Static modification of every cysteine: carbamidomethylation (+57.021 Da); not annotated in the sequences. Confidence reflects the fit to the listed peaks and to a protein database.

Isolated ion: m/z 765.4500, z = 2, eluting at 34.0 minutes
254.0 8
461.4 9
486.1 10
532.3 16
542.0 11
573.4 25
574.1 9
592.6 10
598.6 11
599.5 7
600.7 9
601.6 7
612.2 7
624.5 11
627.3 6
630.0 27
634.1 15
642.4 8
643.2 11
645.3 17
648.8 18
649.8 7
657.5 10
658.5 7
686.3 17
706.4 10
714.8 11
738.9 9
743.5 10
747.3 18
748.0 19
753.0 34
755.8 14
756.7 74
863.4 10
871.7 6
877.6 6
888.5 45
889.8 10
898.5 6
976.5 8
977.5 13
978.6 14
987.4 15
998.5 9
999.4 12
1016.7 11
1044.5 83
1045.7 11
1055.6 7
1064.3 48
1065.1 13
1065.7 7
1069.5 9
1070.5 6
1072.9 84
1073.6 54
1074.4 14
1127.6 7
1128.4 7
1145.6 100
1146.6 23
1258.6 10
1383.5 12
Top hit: ASLITGVDKLANTVK (very high, 99%)
Mods: none
Chemical formula: C67H120N18O22
Monoisotopic mass: 1528.8825 Da
Explained intensity: 46%
Cleavages seen: 9 of 14
Protein match: Chaperonin GroEL (groL, A0A1F2PEH1)
Location: 13-27
Species: Acetobacterium wieringae
Measured neutral mass: 1528.885 Da
Peaks accounted for:
ion	m/z
b3-H2O	254.0
y4	461.4
b5	486.1
y5	532.3
y11²⁺	573.4
y6-H2O	627.3
y12²⁺	630.0
b7	642.4
y6	645.3
y13²⁺	686.3
prec-H2O²⁺	756.7
y8	888.5
y9	987.4
b10	998.5
y10	1044.5
b11	1069.5
b11 isotope	1070.5
y11-H2O	1127.6
y11-NH3	1128.4
y11	1145.6
y11 isotope	1146.6
y12	1258.6

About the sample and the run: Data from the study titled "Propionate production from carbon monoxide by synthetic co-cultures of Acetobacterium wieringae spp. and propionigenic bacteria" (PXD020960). Species listed for the study: Acetobacterium wieringae and Anaerotignum neopropionicum DSM 3847. Sample conditions: strain: Acetobacterium wieringae strain JM + Anaerotignum neopropionicum DSM 3847; material: cell pellet; treatment: carbon monoxide with 20 mM acetate; medium: basal medium with 1 mM formate, 0.1 g/L yeast extract, 20 mM acetate, CO/N2/CO2 (50:30:20) headspace; time: day 15; extract: SDS lysate, in-gel trypsin digest; fraction: gel slice 2. Cleaved with trypsin. Mass spectrometer LTQ Orbitrap, fragmentation CID. Fragment masses are of low resolution, good to about 0.5 m/z.